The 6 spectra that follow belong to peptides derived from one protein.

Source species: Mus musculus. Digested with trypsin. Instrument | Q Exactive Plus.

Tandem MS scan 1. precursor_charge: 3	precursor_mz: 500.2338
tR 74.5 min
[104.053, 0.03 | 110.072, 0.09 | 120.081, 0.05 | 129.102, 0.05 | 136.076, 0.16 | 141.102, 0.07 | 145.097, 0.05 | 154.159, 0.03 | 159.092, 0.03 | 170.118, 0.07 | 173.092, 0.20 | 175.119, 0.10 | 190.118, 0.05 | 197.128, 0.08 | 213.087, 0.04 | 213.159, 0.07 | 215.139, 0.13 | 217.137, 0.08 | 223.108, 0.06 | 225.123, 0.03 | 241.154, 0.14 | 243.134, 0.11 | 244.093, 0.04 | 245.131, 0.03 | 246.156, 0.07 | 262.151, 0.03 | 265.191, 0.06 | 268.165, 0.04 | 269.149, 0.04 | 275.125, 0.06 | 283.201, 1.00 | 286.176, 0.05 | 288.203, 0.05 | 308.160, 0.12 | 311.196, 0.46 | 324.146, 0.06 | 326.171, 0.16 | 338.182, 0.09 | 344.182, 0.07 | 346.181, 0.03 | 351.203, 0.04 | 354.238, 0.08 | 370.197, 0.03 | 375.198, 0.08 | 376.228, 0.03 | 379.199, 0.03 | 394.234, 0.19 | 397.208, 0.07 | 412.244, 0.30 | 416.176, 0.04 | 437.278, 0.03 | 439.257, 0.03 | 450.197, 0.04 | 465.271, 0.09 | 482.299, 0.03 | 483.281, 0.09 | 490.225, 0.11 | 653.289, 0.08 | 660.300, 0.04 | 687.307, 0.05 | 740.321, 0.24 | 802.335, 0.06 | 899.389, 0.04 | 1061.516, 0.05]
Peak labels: 104.053 immonium M; 136.076 immonium Y; 175.119 y1; 217.137 a2; 245.131 b2; 246.156 y2; 346.181 b3; 375.198 y3; 490.225 y4; 653.289 y5; 660.300 b6; 740.321 y6
Potential peptides:
1. MLTAQDVSYDEAR | very high, 99%

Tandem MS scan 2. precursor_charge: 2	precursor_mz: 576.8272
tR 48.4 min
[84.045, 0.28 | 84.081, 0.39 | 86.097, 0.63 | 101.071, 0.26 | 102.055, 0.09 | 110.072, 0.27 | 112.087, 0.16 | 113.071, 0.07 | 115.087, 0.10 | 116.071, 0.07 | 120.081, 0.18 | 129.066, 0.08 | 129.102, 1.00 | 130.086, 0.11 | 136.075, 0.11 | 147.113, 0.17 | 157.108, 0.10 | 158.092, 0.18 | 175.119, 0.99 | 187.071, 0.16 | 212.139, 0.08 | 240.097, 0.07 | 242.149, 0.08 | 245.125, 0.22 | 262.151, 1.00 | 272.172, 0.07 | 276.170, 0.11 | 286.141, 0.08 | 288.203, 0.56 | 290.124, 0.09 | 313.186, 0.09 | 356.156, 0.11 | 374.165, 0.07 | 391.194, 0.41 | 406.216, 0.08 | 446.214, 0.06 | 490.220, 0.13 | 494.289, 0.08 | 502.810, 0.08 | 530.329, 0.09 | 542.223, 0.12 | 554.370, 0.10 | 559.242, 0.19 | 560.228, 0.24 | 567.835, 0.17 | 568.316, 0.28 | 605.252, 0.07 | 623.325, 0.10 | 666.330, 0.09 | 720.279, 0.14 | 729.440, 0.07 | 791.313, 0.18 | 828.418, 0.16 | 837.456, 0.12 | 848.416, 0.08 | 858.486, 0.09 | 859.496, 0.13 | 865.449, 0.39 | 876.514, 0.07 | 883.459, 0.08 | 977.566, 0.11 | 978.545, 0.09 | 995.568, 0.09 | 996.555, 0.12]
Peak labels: 84.045 immonium E-H2O; 86.097 immonium L/I; 102.055 immonium E; 110.072 immonium H; 112.087 immonium R-NH3; 157.108 y1-H2O; 158.092 y1-NH3; 175.119 y1; 288.203 y2; 494.289 b4; 530.329 y4; 568.316 prec-NH3^2; 623.325 b5; 837.456 a7; 848.416 b7-NH3; 865.449 b7; 883.459 y7; 978.545 b8; 996.555 y8
Potential peptides:
1. RLSHELELR | very high, 99%

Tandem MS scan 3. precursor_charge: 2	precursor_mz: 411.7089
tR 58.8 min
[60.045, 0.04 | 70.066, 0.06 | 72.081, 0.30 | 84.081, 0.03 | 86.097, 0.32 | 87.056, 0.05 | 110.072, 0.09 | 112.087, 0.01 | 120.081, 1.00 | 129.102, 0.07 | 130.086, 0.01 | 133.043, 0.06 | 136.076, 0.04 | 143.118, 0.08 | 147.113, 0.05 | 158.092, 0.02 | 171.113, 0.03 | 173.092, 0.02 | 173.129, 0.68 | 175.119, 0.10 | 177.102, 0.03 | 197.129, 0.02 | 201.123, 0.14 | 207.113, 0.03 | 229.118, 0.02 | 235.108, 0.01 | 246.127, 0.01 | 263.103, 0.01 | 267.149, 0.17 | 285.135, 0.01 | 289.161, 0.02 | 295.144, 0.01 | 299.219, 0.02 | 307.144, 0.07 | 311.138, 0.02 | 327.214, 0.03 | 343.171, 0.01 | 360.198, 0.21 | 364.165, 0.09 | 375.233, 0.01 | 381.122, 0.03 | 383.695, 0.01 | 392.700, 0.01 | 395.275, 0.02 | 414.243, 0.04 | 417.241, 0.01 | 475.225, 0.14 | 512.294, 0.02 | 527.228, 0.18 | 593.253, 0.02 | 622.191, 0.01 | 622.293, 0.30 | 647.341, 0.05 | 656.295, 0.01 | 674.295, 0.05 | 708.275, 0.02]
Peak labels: 60.045 a1; 86.097 immonium L/I; 87.056 immonium N; 112.087 immonium R-NH3; 120.081 immonium F; 158.092 y1-NH3; 173.129 a2; 175.119 y1; 201.123 b2; 235.108 internal FD-CO; 263.103 internal FD; 289.161 y2; 343.171 y3-NH3; 360.198 y3; 475.225 y4; 622.293 y5
Potential peptides:
1. SLFDANR | very high, 98%

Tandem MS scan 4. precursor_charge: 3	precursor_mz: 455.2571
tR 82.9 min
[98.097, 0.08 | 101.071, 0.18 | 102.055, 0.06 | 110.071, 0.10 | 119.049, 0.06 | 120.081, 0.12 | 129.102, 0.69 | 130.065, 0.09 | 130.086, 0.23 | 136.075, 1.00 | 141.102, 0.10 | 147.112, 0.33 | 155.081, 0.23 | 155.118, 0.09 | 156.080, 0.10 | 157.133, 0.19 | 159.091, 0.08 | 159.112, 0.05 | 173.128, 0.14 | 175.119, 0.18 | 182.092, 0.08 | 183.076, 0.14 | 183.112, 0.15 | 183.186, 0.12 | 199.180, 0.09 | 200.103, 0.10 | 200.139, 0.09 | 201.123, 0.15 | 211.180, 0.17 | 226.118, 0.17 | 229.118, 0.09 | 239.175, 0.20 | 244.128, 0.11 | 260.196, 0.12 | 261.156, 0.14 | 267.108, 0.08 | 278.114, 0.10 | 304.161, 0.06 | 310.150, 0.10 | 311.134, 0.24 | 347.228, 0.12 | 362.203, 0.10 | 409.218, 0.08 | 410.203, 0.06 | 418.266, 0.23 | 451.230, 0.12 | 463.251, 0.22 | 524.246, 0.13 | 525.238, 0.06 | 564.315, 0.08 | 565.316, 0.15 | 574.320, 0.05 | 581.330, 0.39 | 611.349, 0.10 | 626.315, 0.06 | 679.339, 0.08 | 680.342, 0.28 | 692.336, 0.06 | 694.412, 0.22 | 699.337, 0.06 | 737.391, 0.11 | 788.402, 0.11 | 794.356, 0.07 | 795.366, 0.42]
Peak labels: 101.071 a1; 129.102 y1-H2O; 130.086 y1-NH3; 136.075 immonium Y; 147.112 y1; 182.092 b2-H2O; 183.076 b2-NH3; 200.103 b2; 201.123 y4-NH3^2; 244.128 internal DK; 260.196 y2; 310.150 b3-H2O; 311.134 b3-NH3; 347.228 y3; 409.218 b4-H2O; 410.203 b4-NH3; 418.266 y4; 524.246 b5-H2O; 574.320 y10-NH3^2; 581.330 y5; 694.412 y6
Potential peptides:
1. QAQVDKLYASLK | very high, 99%

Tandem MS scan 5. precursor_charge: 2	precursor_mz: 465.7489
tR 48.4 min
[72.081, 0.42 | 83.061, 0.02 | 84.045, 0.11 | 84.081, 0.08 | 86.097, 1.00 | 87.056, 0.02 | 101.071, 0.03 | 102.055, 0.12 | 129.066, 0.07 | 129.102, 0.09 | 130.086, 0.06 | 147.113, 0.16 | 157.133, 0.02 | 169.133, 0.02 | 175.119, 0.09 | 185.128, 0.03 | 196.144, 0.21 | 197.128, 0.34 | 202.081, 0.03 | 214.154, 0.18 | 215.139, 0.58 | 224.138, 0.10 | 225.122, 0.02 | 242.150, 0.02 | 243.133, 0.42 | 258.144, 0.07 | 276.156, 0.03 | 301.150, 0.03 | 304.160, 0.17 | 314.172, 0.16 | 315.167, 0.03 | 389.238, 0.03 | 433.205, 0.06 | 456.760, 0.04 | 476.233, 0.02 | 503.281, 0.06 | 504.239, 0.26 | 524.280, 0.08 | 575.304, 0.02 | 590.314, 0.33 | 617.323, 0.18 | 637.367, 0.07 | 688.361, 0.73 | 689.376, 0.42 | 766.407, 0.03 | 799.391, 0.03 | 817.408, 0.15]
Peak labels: 84.045 immonium E-H2O; 86.097 immonium L/I; 102.055 immonium E; 157.133 internal AL-CO; 175.119 y1; 185.128 internal AL; 215.139 a2; 225.122 b2-H2O; 243.133 b2; 304.160 y2; 314.172 b3; 433.205 y3; 504.239 y4; 617.323 y5; 688.361 y6; 799.391 y7-H2O; 817.408 y7
Potential peptides:
1. LEALAEER | very high, 99%

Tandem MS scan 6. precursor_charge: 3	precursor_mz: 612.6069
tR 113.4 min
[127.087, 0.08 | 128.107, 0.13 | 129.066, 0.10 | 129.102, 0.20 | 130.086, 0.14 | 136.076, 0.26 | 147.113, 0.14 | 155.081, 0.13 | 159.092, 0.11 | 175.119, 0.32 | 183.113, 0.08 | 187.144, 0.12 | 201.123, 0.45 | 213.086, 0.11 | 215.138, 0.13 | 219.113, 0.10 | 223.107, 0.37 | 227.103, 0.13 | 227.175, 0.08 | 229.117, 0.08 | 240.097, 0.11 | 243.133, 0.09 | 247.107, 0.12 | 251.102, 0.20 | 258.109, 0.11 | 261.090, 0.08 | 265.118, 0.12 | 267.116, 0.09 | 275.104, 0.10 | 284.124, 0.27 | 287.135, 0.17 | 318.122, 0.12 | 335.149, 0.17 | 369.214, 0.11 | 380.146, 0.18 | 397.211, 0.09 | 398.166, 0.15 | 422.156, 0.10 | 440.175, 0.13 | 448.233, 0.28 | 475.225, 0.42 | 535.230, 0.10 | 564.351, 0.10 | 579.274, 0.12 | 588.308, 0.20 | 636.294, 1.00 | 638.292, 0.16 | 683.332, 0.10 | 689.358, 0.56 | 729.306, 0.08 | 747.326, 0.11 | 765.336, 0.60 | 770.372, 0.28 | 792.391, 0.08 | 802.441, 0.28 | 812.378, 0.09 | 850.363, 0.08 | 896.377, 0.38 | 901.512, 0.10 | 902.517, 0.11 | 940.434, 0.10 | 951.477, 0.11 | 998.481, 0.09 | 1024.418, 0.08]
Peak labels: 127.087 a2; 155.081 b2; 175.119 y1; 284.124 b3; 287.135 internal SAQ; 318.122 y2-NH3; 335.149 y2; 369.214 a4; 397.211 b4; 440.175 y7-NH3^2; 448.233 y3; 579.274 y4; 636.294 y5; 683.332 b7; 747.326 y6-H2O; 765.336 y6; 812.378 b8; 896.377 y7; 940.434 b9
Potential peptides:
1. GPELSAQEQMEGMLC[Carbamidomethyl]R | very high, 99%

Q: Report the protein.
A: Spectrin beta chain (Sptbn2, Q68FG2).